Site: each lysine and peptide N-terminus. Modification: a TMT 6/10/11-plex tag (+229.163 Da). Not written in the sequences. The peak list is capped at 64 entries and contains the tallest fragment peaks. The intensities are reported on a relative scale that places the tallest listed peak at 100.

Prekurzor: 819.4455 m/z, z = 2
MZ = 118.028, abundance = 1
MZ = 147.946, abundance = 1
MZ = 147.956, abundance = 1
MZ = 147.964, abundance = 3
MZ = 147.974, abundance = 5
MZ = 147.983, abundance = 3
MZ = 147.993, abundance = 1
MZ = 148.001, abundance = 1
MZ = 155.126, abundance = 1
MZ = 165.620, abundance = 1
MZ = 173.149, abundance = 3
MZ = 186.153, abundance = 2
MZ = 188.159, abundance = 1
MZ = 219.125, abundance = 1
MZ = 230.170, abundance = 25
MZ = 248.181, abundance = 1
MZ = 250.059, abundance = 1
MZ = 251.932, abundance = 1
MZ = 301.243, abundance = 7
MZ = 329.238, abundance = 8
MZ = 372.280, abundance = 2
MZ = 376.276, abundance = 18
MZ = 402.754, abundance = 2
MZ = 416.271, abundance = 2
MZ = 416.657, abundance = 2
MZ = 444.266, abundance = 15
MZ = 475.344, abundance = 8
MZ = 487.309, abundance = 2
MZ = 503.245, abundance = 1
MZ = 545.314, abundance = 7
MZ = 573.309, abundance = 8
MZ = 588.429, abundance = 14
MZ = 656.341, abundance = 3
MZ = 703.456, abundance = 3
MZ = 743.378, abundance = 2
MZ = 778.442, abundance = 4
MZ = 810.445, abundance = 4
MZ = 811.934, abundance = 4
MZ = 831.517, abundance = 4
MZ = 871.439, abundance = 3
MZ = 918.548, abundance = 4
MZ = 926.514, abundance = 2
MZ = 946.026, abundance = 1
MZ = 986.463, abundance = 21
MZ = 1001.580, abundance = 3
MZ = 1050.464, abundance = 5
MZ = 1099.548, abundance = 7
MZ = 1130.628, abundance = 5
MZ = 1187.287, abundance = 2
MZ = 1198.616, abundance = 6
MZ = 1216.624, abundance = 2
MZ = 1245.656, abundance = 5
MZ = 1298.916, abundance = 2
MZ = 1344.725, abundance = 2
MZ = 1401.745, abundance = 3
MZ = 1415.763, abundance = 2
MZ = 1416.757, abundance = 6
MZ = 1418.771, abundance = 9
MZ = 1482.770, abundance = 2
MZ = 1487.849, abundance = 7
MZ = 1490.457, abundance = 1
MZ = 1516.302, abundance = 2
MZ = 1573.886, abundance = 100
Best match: VDEM(ox)SQDIVK
Reliability: 0.99
Mods: oxidation on M4 | Bonds covered: 9 of 9 | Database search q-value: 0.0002 | Stretches of unproven order: none
Interpreted peaks: 230.170 (whole tag), 301.243 (a1), 329.238 (b1), 376.276 (y1), 416.271 (a2), 444.266 (b2), 475.344 (y2), 545.314 (a3), 573.309 (b3), 588.429 (y3), 703.456 (y4), 743.378 (b5-CH4SO), 810.445 (precursor-H2O++), 831.517 (y5), 871.439 (b6-CH4SO), 918.548 (y6), 986.463 (b7-CH4SO), 1001.580 (y7-CH4SO), 1050.464 (b7), 1099.548 (b8-CH4SO), 1130.628 (y8-CH4SO), 1198.616 (b9-CH4SO), 1245.656 (y9-CH4SO)

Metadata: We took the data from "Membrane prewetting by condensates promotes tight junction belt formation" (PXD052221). The biological source of the sample is Canis lupus familiaris. Sample conditions: strain: MDCK-II. Peptides were produced with trypsin as the protease. Instrument of acquisition: Orbitrap Fusion Lumos.